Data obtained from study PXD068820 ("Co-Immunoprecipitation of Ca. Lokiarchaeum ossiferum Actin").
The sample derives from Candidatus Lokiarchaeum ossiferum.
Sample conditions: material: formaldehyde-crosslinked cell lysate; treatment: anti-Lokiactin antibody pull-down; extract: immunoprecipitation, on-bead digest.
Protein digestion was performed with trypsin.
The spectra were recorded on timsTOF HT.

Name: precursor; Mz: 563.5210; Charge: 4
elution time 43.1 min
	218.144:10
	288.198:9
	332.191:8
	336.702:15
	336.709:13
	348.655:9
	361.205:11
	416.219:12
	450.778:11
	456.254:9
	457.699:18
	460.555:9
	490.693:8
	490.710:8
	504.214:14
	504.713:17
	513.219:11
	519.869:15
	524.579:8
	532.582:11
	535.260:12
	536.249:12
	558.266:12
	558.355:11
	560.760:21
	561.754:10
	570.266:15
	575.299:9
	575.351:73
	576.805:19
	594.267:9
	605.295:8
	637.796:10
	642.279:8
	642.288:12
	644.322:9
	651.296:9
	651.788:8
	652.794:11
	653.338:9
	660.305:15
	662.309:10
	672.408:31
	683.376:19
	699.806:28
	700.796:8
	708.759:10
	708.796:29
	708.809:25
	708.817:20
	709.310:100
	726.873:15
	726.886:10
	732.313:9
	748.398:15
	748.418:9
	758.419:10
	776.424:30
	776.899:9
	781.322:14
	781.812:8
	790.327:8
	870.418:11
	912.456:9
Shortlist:
1. ETEDREHQIYDYPPIFAK, probability 0.90
Modifications: none; Theoretical neutral mass: 2250.0593 Da; Explained intensity: 29%; Organism: Candidatus Lokiarchaeum
Peak identities:
336.71 y6^2
504.21 b8-18^2
504.71 b8-17^2
513.22 b8^2
560.76 b9-18^2
575.35 y5
642.29 b10-18^2
651.30 b10^2
672.41 y6
699.81 b11-18^2
708.81 b11^2
781.32 b12-18^2
781.81 b12-17^2
790.33 b12^2